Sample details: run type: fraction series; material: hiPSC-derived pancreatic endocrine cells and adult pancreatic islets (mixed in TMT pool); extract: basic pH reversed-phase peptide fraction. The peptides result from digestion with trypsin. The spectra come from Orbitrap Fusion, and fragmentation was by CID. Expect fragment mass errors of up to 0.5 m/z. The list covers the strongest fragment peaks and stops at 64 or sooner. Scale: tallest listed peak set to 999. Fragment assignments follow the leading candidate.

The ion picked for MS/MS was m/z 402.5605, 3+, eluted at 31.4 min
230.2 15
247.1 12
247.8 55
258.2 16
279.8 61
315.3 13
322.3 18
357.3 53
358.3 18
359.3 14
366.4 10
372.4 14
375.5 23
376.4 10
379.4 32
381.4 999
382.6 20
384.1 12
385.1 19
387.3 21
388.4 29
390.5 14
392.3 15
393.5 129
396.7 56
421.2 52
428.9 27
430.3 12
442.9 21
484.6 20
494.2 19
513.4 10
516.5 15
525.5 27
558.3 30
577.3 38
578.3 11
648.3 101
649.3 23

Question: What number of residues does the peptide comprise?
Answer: Peptide length = 8 residues.

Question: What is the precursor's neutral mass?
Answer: 1204.660 Da; that is (m/z − 1.00728) times 3.

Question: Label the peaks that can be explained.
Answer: y4(2+) 279.8, b5(2+) 393.5, y3 421.2, b6(2+) 442.9, y4 558.3, b3 577.3, b3+i 578.3, b4 648.3, b4+i 649.3

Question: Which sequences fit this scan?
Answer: (tmt)-LSFAHVM(ox)R (confidence 99%)

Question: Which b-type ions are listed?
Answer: b3, b4, b5 and b6.

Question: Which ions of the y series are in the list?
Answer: y3 and y4.

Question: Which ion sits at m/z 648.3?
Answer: m/z 648.3 is b4: the first 4 residues (LSFA), charge 1+.